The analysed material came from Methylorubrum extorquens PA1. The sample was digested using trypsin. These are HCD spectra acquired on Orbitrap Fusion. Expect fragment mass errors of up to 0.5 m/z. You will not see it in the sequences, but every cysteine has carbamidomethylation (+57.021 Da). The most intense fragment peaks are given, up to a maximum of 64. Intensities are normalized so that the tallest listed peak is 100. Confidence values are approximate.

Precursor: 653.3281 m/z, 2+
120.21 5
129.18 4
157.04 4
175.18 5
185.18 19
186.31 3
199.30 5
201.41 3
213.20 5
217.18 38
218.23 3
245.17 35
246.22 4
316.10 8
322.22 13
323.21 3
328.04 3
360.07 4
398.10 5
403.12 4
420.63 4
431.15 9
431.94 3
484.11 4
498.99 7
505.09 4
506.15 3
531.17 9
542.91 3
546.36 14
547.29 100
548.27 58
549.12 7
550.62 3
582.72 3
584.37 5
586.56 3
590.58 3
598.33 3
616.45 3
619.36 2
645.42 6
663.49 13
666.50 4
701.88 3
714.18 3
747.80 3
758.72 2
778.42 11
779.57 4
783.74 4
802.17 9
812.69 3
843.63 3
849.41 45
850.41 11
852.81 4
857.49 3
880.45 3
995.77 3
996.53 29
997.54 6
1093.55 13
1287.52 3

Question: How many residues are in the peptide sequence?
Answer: It contains 11 residues.

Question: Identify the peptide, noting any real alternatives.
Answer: LVPFADDPEFR
Estimated probability: 99%

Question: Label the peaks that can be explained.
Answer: y1 (175.18); y2 (322.22); y5 (663.49); y6 (778.42); y7 (849.41); y8 (996.53); y9 (1093.55); y9++ (547.29); b2 (213.20); y4-NH3 (531.17); y5-H2O (645.42); a2 (185.18); imm. F (120.21); y6 isotope (779.57); y7 isotope (850.41); y8 isotope (997.54)

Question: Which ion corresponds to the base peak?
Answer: m/z 547.29 is due to y9++, that is, the last 9 residues (PFADDPEFR), charge 2+.

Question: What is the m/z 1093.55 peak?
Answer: That peak, m/z 1093.55, is y9: the last 9 residues (PFADDPEFR), charge 1+.

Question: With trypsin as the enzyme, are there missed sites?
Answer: Zero.

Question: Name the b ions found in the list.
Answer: b2.